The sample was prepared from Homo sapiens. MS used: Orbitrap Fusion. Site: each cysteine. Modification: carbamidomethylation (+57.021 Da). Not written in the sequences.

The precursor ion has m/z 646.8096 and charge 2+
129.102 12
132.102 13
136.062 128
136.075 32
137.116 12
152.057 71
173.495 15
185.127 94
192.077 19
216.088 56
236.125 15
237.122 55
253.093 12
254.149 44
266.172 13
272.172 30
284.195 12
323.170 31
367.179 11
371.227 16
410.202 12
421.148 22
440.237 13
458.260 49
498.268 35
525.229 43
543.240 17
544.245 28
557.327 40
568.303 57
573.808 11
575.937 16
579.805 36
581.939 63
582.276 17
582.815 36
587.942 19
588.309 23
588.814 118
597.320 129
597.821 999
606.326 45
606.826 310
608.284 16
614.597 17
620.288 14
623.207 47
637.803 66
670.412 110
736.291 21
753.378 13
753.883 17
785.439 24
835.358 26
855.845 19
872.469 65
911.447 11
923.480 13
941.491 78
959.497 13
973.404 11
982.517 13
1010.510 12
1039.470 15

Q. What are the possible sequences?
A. SR(+10.01)S(+79.97)SDIVSSVR(+10.01)
Confidence in the match: firm
Also possible: nothing close

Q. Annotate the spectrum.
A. 597.82 -> prec-H3PO4²⁺, 670.41 -> y6, 185.13 -> y1, 941.49 -> y9-H3PO4, 637.80 -> prec-H2O²⁺, 872.47 -> y8, 237.12 -> b2-NH3, 458.26 -> y4, 623.21 -> b5, 254.15 -> b2, 525.23 -> b5-H3PO4, 557.33 -> y5, 323.17 -> b3-H3PO4, 835.36 -> b7, 785.44 -> y7, 421.15 -> b3, 736.29 -> b6, 371.23 -> y3, 1039.47 -> y9, 284.20 -> y2, 410.20 -> b4-H3PO4, 1010.51 -> b10-H3PO4, 911.45 -> b9-H3PO4

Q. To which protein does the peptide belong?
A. GTPase-activating protein and VPS9 domain-containing protein 1 (GAPVD1, Q14C86), residues 900 to 910.

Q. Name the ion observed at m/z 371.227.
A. That's y3 at m/z 371.227, in other words the last 3 residues (SVR), charge 1+.

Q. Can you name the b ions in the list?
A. b2, b3, b5, b6 and b7.

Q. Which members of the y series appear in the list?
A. y1, y2, y3, y4, y5, y6, y7, y8 and y9.